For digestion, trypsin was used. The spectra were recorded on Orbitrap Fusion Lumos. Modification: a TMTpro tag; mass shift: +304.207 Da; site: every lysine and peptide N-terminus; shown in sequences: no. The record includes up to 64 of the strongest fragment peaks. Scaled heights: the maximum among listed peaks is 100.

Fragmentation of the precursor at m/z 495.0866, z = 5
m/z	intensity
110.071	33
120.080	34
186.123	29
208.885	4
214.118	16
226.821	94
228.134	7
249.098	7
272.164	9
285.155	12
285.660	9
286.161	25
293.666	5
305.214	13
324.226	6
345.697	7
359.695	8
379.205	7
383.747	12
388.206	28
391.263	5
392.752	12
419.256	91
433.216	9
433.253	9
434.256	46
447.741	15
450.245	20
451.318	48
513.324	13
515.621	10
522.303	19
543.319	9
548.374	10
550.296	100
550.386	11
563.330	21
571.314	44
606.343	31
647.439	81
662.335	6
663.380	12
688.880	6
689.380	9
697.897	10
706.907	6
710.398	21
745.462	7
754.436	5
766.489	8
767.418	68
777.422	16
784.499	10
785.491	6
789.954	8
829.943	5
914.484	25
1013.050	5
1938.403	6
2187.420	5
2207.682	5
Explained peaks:
m/z 451.318: y1
m/z 550.386: y2
m/z 647.439: y3
m/z 324.226: y3++
m/z 784.499: y4
m/z 392.752: y4++
m/z 513.324: y6++
m/z 433.253: y9+++
m/z 419.256: b1
m/z 550.296: b2
m/z 663.380: b3
m/z 777.422: b4
m/z 766.489: y4-H2O
m/z 754.436: y11-NH3++
m/z 789.954: y12-NH3++
m/z 391.263: a1
m/z 522.303: a2
m/z 186.123: internal NV-CO
m/z 214.118: internal NV
m/z 228.134: internal IN
m/z 285.155: internal NVA
m/z 379.205: internal LQH
m/z 110.071: H immonium
m/z 305.214: tag ion
Best hit: NMINVALNNGTLQHPVK, probability 0.99
Backbone bonds with an ion: 10 of 16
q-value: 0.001
Likely interfering peptide: EHFGFIFQR, charge 3, m/z 495.60; its peaks: y3 450.245, y4 563.330, b2 571.314, y5 710.398, y6 767.418, y7 914.484